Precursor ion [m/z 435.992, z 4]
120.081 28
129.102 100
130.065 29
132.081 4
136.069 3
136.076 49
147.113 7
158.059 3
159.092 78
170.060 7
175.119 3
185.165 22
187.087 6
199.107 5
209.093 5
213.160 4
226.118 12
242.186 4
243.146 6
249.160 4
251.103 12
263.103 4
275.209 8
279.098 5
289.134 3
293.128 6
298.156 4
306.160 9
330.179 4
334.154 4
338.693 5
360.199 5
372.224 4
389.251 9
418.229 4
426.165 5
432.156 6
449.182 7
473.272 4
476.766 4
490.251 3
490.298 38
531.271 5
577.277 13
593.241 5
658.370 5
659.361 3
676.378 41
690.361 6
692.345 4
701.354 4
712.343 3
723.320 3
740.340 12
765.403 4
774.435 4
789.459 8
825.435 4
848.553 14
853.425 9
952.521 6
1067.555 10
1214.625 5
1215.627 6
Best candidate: VIKWFDYLWTNKK (confidence 99%)
Calculated mass: 1739.9399 Da | Matched intensity: 73% | Bonds covered: 10 of 12 | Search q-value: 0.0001 | Protein's organism: Bos taurus | Stretches of unproven order: V1-I2, K3-W4
Labelled peaks:
120.081 28 immonium F
129.102 100 y1-H2O
130.065 29 n/a
132.081 4 n/a
136.069 3 n/a
136.076 49 immonium Y
147.113 7 y1
158.059 3 n/a
159.092 78 immonium W
170.060 7 n/a
175.119 3 n/a
185.165 22 a2
187.087 6 n/a
199.107 5 n/a
209.093 5 n/a
213.160 4 b2
226.118 12 n/a
242.186 4 IK internal
243.146 6 NK internal
249.160 4 n/a
251.103 12 DY-CO internal
263.103 4 FD internal
275.209 8 y2
279.098 5 DY internal
289.134 3 n/a
293.128 6 n/a
298.156 4 n/a
306.160 9 WF-CO internal
330.179 4 y5-NH3^2
334.154 4 WF internal
338.693 5 y5^2
360.199 5 n/a
372.224 4 y3-NH3
389.251 9 y3
418.229 4 n/a
426.165 5 FDY internal
432.156 6 n/a
449.182 7 WFD internal
473.272 4 y4-NH3
476.766 4 y7^2
490.251 3 n/a
490.298 38 y4
531.271 5 n/a
577.277 13 KWFD internal
593.241 5 n/a
658.370 5 y5-H2O
659.361 3 n/a
676.378 41 y5
690.361 6 n/a
692.345 4 y10-NH3^2
701.354 4 n/a
712.343 3 n/a
723.320 3 n/a
740.340 12 n/a
765.403 4 n/a
774.435 4 n/a
789.459 8 y6
825.435 4 n/a
848.553 14 n/a
853.425 9 n/a
952.521 6 y7
1067.555 10 y8
1214.625 5 y9
1215.627 6 y9+i

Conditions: Material from Bos taurus was analysed. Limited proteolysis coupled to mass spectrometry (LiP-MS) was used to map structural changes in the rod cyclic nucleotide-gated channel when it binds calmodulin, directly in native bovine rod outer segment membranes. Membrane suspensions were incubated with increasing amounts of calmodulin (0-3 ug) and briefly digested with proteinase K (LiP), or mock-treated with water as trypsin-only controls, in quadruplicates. Sample details: material: rod outer segment membranes. The protease used was trypsin. Fragmentation: HCD; instrument: Orbitrap Exploris 480.